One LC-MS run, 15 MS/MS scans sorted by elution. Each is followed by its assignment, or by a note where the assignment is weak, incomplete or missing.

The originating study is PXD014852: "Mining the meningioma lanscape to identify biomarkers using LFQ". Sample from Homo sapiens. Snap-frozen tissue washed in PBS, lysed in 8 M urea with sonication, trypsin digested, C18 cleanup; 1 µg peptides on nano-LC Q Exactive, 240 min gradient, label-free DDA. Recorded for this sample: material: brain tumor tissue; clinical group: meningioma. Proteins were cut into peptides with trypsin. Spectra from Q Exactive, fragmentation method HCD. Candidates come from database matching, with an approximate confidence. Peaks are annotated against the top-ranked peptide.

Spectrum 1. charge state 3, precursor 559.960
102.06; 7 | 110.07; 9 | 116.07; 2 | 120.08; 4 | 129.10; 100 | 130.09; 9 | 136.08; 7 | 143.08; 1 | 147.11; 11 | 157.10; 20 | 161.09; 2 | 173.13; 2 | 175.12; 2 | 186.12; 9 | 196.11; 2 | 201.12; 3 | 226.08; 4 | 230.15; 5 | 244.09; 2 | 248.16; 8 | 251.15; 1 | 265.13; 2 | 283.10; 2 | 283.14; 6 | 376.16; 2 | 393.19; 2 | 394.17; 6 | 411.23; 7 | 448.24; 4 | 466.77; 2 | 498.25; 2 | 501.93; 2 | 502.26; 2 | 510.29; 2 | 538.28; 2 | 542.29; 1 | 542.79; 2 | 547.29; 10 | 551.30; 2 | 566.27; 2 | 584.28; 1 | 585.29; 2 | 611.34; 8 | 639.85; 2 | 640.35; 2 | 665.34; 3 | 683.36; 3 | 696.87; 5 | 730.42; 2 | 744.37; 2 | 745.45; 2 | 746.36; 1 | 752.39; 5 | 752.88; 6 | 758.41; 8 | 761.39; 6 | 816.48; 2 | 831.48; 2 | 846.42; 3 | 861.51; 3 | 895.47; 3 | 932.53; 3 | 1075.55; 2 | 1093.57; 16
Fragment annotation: {"E immonium": 102.06, "H immonium": 110.07, "y2-NH3++": 116.07, "F immonium": 120.08, "a2": 129.10, "y1-NH3": 130.09, "Y immonium": 136.08, "y1": 147.11, "b2": 157.10, "TV-CO internal": 173.13, "GK internal": 186.12, "TV internal": 201.12, "EN-H2O internal": 226.08, "y2-H2O": 230.15, "EN internal": 244.09, "y2": 248.16, "y3": 411.23, "y7++": 448.24, "y4": 510.29, "y9++": 547.29, "PTHFT internal": 584.28, "y5": 611.34, "y11++": 639.85, "y11++ 13C": 640.35, "PTHFTV internal": 683.36, "y12++": 696.87, "y13-H2O++": 752.39, "y13-NH3++": 752.88, "y6": 758.41, "y13++": 761.39, "y7": 895.47, "y9-H2O": 1075.55, "y9": 1093.57}
Call: GVENGKPTHFTVYTK - secure, 99%
Calculated mass: 1676.8522 Da; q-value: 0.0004; Protein's organism: Homo sapiens; Precursor neutral mass: 1676.858 Da

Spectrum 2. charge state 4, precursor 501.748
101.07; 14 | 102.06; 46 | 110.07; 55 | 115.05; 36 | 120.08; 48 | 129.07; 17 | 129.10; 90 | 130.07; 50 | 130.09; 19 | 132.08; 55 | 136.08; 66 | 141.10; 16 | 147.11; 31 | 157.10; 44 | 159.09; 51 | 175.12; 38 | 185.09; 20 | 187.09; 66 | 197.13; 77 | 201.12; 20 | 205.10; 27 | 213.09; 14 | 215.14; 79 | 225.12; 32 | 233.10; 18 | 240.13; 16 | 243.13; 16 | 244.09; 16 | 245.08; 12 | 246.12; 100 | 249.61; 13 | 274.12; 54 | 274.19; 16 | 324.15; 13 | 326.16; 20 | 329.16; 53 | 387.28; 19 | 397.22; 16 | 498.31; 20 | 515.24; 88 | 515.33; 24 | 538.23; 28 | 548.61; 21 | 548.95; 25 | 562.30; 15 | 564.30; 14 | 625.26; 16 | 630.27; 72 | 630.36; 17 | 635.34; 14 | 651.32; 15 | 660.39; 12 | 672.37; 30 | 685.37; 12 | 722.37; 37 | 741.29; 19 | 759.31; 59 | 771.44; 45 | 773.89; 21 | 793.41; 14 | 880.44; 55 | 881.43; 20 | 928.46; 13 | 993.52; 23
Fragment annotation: {"H immonium": 110.07, "y1-H2O": 129.10, "y1-NH3": 130.09, "y1": 147.11, "y3-H2O++": 159.09, "a2": 246.12, "b2": 274.12, "PDSTH internal": 538.23, "y16+++": 548.61, "y16+++ 13C": 548.95, "y6": 635.34, "PDSTHL internal": 651.32, "y7": 722.37, "y15++": 773.89, "y8": 793.41, "y9": 880.44, "y10": 993.52}
Call: SWSPDSTHLLSASGDKTSK - secure, 99%
Calculated mass: 2002.9596 Da; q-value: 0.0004; Protein's organism: Homo sapiens; Precursor neutral mass: 2002.963 Da

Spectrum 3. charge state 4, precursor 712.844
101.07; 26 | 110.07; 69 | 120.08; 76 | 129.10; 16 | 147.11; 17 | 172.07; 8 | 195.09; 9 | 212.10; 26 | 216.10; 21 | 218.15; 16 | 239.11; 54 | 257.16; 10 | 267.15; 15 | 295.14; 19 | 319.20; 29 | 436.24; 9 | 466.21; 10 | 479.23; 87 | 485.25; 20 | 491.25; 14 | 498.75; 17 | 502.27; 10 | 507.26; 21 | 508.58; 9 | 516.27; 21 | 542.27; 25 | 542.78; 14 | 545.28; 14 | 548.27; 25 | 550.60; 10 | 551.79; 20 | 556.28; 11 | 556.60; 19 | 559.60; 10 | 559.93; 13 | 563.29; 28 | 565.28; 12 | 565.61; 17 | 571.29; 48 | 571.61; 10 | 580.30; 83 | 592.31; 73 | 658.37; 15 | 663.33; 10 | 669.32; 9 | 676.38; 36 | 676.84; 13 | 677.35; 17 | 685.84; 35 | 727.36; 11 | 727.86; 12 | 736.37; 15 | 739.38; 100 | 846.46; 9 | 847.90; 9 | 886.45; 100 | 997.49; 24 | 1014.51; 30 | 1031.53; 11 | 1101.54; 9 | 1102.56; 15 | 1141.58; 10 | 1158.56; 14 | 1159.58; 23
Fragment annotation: none made
Call: none found
Precursor neutral mass: 2847.347 Da

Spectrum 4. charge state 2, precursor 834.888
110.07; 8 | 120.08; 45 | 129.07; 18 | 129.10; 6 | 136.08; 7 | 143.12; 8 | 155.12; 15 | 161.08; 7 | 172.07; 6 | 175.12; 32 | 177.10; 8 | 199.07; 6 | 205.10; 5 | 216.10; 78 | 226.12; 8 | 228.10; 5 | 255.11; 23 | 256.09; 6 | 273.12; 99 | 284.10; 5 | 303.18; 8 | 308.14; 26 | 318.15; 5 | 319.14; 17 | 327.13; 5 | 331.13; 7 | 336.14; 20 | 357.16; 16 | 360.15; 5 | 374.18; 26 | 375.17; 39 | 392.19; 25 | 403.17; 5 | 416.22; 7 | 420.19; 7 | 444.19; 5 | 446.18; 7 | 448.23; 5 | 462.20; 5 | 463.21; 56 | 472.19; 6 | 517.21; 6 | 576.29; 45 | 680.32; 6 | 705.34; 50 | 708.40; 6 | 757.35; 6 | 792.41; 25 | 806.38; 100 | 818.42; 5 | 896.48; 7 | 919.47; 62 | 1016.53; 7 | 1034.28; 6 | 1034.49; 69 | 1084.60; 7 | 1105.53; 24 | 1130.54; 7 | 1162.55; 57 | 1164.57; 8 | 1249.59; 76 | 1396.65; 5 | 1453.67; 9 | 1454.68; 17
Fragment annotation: {"F immonium": 120.08, "GA internal": 129.07, "NG internal": 172.07, "y1": 175.12, "GF-CO internal": 177.10, "b2-NH3": 199.07, "GF internal": 205.10, "b2": 216.10, "b3-H2O": 255.11, "b3-NH3": 256.09, "b3": 273.12, "y2": 303.18, "NGF internal": 319.14, "SGAD internal": 331.13, "a4": 392.19, "b4": 420.19, "y3-NH3": 446.18, "y3": 463.21, "y4": 576.29, "y5": 705.34, "y6": 806.38, "y7": 919.47, "y8": 1034.49, "y9": 1105.53, "y10": 1162.55, "y11": 1249.59, "y12": 1396.65, "y13": 1453.67}
Call: TNGFSGADLTEIC[Carbamidomethyl]QR - secure, 99%
Calculated mass: 1667.7573 Da; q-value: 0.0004; Protein's organism: Homo sapiens; Precursor neutral mass: 1667.761 Da

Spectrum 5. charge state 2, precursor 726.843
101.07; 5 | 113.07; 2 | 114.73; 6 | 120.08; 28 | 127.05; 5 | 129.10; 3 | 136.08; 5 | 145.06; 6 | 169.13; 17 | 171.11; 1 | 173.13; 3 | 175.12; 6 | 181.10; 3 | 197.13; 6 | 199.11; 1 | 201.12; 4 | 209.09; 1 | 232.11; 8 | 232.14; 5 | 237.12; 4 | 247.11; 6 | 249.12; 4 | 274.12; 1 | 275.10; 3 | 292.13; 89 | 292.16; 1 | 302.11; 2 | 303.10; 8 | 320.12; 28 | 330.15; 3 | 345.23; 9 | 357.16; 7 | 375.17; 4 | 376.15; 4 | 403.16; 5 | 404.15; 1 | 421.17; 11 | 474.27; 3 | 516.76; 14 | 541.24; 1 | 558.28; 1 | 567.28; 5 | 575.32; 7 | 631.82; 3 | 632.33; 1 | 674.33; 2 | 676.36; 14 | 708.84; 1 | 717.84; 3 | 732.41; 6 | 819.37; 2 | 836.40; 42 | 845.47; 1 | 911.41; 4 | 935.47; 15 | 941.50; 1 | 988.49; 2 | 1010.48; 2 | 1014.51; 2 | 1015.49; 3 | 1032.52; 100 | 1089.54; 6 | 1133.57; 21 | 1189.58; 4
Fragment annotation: {"F immonium": 120.08, "a1": 145.06, "PV-CO internal": 169.13, "LG internal": 171.11, "y1": 175.12, "TP-H2O internal": 181.10, "PV internal": 197.13, "TP internal": 199.11, "y2": 232.14, "FT internal": 249.12, "a2": 292.13, "b2-H2O": 302.11, "b2": 320.12, "y3": 345.23, "PVC[Carbamidomethyl] internal": 357.16, "b3-H2O": 403.16, "b3": 421.17, "y4": 474.27, "y9++": 516.76, "y10++": 567.28, "y5": 575.32, "y11-H2O++": 631.82, "y6": 676.36, "prec-H2O++": 717.84, "y7-NH3": 819.37, "y7": 836.40, "y8": 935.47, "y9-H2O": 1014.51, "y9-NH3": 1015.49, "y9": 1032.52, "y10": 1133.57}
Call: [Carbamidomethyl]-DFTPVC[Carbamidomethyl]TTELGR - uncertain, 55%; alternatively D[Carbamidomethyl]FTPVC[Carbamidomethyl]TTELGR - outside chance, 10%
Precursor neutral mass: 1451.671 Da

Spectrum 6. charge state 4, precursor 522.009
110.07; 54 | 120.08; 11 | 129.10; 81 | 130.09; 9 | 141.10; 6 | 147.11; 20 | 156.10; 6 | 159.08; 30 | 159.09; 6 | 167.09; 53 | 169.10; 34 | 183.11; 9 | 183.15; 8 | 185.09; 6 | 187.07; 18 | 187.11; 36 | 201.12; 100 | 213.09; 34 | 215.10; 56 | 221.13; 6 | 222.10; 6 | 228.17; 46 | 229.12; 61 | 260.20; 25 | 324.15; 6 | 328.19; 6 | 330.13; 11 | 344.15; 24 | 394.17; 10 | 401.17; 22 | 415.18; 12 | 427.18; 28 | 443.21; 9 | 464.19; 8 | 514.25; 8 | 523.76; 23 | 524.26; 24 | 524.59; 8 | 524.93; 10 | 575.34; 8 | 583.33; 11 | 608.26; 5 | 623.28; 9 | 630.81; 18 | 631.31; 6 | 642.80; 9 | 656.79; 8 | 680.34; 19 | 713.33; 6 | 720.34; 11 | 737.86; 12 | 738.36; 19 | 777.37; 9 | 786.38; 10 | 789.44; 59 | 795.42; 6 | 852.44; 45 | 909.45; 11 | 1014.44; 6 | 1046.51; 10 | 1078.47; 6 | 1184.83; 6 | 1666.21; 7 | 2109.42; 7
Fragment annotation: {"H immonium": 110.07, "y1-H2O": 129.10, "y1-NH3": 130.09, "y1": 147.11, "W immonium": 159.09, "a2": 187.11, "b2": 215.10, "y2": 260.20, "b3": 328.19, "DVD internal": 330.13, "DID internal": 344.15, "DIDA internal": 415.18, "PDVD internal": 427.18, "b4": 443.21, "H[Carbamidomethyl]GPD internal": 464.19, "b5": 514.25, "y8++": 523.76, "y8++ 13C": 524.26, "y13+++": 524.59, "y13+++ 13C": 524.93, "y4": 583.33, "y10++": 630.81, "y11++": 680.34, "PDVDVH[Carbamidomethyl] internal": 720.34, "y12++": 737.86, "y12++ 13C": 738.36, "y13-H2O++": 777.37, "y13++": 786.38, "y6": 795.42, "y7": 852.44, "y8": 1046.51}
Call: VDIDAPDVDVH[Carbamidomethyl]GPDWHLK - favoured, 65%; alternatively VDIDAPDVDVHGPD[Carbamidomethyl]WHLK - outside chance, 5%
Precursor neutral mass: 2084.007 Da

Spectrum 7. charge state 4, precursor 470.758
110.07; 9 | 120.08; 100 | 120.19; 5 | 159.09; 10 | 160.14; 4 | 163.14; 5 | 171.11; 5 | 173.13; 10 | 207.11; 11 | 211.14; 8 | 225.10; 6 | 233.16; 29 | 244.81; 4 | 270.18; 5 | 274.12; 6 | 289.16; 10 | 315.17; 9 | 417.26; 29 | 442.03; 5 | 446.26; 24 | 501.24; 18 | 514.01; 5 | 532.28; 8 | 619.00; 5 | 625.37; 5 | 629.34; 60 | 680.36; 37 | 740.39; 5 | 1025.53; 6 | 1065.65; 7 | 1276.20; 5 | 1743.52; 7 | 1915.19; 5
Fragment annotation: {"H immonium": 110.07, "F immonium": 120.08, "W immonium": 159.09, "b2": 171.11, "PL internal": 211.14, "SH internal": 225.10, "WS internal": 274.12, "y5++": 315.17, "y3": 417.26, "y4": 532.28, "y5": 629.34, "b9": 1025.53, "y9": 1065.65}
Call: IGSFWSHPLLIPDNRK - probable, 90%
Calculated mass: 1879.0105 Da; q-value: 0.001; Precursor neutral mass: 1879.003 Da

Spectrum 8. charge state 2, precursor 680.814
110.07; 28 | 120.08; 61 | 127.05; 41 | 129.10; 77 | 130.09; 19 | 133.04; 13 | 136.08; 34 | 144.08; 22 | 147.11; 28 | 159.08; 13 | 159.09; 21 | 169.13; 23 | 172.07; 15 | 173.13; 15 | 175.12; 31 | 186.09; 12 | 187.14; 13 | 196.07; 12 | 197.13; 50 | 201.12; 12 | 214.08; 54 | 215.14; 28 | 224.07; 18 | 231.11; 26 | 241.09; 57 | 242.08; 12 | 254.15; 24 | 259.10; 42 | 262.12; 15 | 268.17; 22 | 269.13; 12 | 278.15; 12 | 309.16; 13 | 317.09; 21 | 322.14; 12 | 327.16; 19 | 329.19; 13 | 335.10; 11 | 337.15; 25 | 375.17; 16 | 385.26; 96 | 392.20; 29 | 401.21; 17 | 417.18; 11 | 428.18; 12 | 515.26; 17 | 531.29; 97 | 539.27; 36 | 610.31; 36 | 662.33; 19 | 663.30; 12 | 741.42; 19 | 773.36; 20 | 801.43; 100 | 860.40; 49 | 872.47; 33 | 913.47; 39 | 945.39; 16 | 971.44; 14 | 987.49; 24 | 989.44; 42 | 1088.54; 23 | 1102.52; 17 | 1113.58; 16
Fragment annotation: {"F immonium": 120.08, "y1-H2O": 129.10, "y1-NH3": 130.09, "Y immonium": 136.08, "a1": 144.08, "y1": 147.11, "b1": 172.07, "a2": 231.11, "b2-H2O": 241.09, "b2-NH3": 242.08, "b2": 259.10, "y2": 278.15, "SYA internal": 322.14, "y3-NH3": 375.17, "y3": 392.20, "y4": 539.27, "y5": 610.31, "y6": 773.36, "y7": 860.40, "y8-H2O": 971.44, "y8": 989.44, "y9": 1102.52}
Call: [Carbamidomethyl]-NSLESYAFNMK - probable, 85%
Calculated mass: 1359.6129 Da; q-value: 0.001; Protein's organism: Homo sapiens; Precursor neutral mass: 1359.613 Da

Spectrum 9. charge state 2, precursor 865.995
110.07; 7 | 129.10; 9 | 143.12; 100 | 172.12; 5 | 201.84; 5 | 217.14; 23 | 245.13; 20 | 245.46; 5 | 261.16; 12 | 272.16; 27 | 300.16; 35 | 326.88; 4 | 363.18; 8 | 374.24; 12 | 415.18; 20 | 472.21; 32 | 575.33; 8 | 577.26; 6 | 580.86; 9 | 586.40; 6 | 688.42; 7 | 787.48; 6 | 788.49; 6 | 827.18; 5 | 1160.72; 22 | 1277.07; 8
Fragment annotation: {"H immonium": 110.07, "y1-H2O": 129.10, "a1": 143.12, "y3": 261.16, "a2": 272.16, "b2": 300.16, "PQH internal": 363.18, "y4": 374.24, "b3": 415.18, "b4": 472.21, "PQHLV internal": 575.33, "y11++": 580.86, "y6": 586.40, "PQHLVL internal": 688.42, "y11": 1160.72}
Call: [Carbamidomethyl]-IEDGVPQHLVLVLGGK - uncertain, 40%
Precursor neutral mass: 1729.975 Da

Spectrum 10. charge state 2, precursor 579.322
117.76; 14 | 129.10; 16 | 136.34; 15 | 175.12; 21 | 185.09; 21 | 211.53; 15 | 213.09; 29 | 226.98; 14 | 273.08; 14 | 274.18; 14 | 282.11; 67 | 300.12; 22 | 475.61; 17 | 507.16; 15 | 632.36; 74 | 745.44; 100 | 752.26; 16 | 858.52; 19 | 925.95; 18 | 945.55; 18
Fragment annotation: {"y1": 175.12, "a2": 185.09, "b2": 213.09, "b3-H2O": 282.11, "b3": 300.12, "y6": 632.36, "y7": 745.44, "y8": 858.52, "y9": 945.55}
Call: DPSILGGMIVR - secure, 99%
Calculated mass: 1156.6274 Da; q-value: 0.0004; Protein's organism: Homo sapiens; Precursor neutral mass: 1156.629 Da

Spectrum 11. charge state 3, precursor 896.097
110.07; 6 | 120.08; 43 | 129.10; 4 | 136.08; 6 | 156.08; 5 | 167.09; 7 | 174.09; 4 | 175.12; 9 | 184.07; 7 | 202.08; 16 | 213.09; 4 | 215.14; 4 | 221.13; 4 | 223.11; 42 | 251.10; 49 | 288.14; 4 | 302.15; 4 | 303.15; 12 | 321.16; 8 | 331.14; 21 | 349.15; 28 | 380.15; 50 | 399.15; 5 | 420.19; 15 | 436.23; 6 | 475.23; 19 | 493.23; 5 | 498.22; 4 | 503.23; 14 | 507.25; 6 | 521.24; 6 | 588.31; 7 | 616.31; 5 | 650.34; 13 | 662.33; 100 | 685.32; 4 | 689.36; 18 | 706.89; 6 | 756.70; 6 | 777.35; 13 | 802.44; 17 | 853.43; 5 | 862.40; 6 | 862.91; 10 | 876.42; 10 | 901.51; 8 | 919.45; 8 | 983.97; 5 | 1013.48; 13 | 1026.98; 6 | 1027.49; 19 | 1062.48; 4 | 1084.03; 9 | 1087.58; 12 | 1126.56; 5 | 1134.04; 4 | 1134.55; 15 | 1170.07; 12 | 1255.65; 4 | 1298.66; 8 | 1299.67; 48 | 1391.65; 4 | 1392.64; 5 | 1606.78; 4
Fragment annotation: {"H immonium": 110.07, "F immonium": 120.08, "y1": 175.12, "b3-H2O": 288.14, "y3": 436.23, "b5-H2O": 503.23, "y8++": 507.25, "b5": 521.24, "b6-H2O": 616.31, "y5": 662.33, "y6": 777.35, "y13++": 862.40, "y13++ 13C": 862.91, "y7": 876.42, "y8": 1013.48, "y16++": 1026.98, "y9": 1126.56}
Call: GTFSQLSELH[Carbamidomethyl]C[Carbamidomethyl]DKLHVDPENFR - outside chance, 35%
Precursor neutral mass: 2685.269 Da

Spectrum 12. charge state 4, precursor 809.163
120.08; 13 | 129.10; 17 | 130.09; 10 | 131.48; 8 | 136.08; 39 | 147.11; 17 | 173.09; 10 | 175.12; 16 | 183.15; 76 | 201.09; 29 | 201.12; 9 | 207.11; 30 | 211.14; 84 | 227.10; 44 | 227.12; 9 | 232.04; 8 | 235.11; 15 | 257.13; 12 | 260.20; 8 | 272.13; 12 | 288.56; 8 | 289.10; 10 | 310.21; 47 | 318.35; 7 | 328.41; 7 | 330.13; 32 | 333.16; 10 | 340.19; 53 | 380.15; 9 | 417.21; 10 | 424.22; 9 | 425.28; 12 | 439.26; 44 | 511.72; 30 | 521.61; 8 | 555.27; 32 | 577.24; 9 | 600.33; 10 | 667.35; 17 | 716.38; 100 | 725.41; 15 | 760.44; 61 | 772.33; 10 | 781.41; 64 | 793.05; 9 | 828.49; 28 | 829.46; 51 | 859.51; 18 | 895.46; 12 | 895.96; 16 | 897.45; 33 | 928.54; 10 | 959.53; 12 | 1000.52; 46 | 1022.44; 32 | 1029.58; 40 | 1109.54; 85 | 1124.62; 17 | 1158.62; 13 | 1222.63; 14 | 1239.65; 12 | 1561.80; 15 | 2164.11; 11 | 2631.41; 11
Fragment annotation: {"Y immonium": 136.08, "y1": 175.12, "a2": 207.11, "b2": 235.11, "IVP internal": 310.21, "PEI internal": 340.19, "b4-H2O": 417.21, "PIVE internal": 439.26, "y9++": 555.27, "y17+++": 667.35, "y5": 725.41, "y13++": 781.41, "y15++": 895.46, "y15++ 13C": 895.96, "y7": 897.45, "y17++": 1000.52, "b9": 1022.44, "y9": 1109.54, "y10": 1222.63, "y13": 1561.80}
Call: YASIC[Carbamidomethyl]QQNGIVPIVEPEILPDGDH[Carbamidomethyl]DLKR - outside chance, 30%
Precursor neutral mass: 3232.623 Da

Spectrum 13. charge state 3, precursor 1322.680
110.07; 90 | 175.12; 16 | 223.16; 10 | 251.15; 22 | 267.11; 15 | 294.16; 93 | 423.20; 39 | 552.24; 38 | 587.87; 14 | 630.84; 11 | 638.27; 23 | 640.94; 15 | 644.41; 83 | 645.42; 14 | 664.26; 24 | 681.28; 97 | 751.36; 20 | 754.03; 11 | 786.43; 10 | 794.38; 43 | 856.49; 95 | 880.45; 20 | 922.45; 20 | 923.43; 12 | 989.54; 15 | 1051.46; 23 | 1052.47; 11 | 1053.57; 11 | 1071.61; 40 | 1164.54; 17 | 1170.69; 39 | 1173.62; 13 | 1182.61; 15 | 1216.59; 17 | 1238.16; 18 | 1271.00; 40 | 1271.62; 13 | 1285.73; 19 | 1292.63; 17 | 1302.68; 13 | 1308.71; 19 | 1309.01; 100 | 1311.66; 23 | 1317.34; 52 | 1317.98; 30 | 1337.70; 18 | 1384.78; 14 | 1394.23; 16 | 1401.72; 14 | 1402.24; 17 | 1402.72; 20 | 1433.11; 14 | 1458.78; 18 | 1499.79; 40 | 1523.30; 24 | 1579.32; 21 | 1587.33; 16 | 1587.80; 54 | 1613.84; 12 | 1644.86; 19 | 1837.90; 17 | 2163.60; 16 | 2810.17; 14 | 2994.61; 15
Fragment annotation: {"H immonium": 110.07, "y1": 175.12, "HE internal": 267.11, "b2": 294.16, "b3": 423.20, "b4": 552.24, "y6": 644.41, "b5": 681.28, "b6": 794.38, "y8": 856.49, "b15-H2O++": 922.45, "b8": 1051.46, "y10": 1071.61, "b9": 1164.54, "y11": 1170.69, "y22++": 1238.16, "y12": 1285.73, "b10": 1292.63, "y24++": 1337.70, "y13": 1384.78, "y25++": 1401.72, "y14": 1499.79}
Call: [Carbamyl]-LHEEEIQELQAQIQEQHVQIDVDVSKPDLTAALR - probable, 90%
Calculated mass: 3965.0130 Da; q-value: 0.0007; Protein's organism: Homo sapiens; Precursor neutral mass: 3965.018 Da

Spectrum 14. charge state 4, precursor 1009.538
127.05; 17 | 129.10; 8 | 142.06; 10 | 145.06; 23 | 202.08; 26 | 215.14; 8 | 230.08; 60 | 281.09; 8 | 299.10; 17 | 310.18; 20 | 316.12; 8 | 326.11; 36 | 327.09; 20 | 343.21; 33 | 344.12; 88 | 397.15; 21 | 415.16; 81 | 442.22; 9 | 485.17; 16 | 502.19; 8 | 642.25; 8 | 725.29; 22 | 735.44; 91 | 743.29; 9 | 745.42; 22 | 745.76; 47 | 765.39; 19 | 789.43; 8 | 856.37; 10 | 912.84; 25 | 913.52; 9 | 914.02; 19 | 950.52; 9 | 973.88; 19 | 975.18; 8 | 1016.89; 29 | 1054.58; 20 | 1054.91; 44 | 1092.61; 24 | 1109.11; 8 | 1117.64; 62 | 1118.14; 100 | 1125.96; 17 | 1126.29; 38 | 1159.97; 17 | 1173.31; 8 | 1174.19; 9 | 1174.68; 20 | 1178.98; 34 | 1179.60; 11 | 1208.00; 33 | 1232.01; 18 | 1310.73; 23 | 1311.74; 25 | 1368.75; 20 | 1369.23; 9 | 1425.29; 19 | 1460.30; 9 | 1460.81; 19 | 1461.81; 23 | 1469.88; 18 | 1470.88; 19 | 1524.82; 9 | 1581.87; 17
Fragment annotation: {"y1-H2O": 129.10, "a1": 145.06, "a2": 202.08, "TL internal": 215.14, "b2": 230.08, "y2": 310.18, "a3": 316.12, "b3-H2O": 326.11, "b3-NH3": 327.09, "b3": 344.12, "b4-H2O": 397.15, "b4": 415.16, "b5-NH3": 485.17, "b5": 502.19, "b7-H2O": 642.25, "y12++": 735.44, "b8-H2O": 743.29, "y19+++": 745.42, "y19+++ 13C": 745.76, "b9-H2O": 856.37, "y25+++": 973.88, "y26+++": 1016.89, "y27+++": 1054.58, "y27+++ 13C": 1054.91, "y19-NH3++": 1109.11, "y19++": 1117.64, "y19++ 13C": 1118.14, "y29+++": 1125.96, "y29+++ 13C": 1126.29, "y20++": 1174.19, "y20++ 13C": 1174.68, "y22++": 1310.73, "y25++": 1460.30, "y25++ 13C": 1460.81, "y12": 1469.88, "y12 13C": 1470.88, "y26++": 1524.82}
Call: [Carbamidomethyl]-DGNASGTTLLEALDC[Carbamidomethyl]ILPPTRPTDKPLRLPLQDVYK - outside chance, 35%
Precursor neutral mass: 4034.123 Da

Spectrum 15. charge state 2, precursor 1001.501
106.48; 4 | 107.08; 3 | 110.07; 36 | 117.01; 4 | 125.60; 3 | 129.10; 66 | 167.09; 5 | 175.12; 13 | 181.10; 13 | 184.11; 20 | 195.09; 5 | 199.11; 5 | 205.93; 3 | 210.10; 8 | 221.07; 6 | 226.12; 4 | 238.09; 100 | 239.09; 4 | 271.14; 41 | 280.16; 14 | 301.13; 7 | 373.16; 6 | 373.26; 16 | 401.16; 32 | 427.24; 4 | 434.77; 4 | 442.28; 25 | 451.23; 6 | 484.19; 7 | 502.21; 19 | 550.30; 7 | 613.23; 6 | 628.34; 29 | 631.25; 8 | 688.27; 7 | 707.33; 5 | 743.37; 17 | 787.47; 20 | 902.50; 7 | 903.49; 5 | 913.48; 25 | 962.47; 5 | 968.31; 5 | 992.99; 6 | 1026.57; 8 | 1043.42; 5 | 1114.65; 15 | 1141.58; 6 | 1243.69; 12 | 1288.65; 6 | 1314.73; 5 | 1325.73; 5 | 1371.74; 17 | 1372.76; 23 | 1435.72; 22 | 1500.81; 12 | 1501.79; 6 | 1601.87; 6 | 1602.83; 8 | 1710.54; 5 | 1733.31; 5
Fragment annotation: {"H immonium": 110.07, "y1": 175.12, "a2": 210.10, "b2": 238.09, "HY internal": 301.13, "a3": 373.16, "y3": 373.26, "b3": 401.16, "b4-H2O": 484.19, "b4": 502.21, "b5-H2O": 613.23, "b5": 631.25, "b6": 688.27, "y7": 787.47, "y8": 902.50, "prec-NH3++": 992.99, "y10": 1114.65, "y11": 1243.69, "y12": 1314.73}
Call: [Carbamyl]-GHYTEGAELVDSVLDVVR - probable, 90%
Calculated mass: 2000.9803 Da; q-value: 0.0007; Precursor neutral mass: 2000.987 Da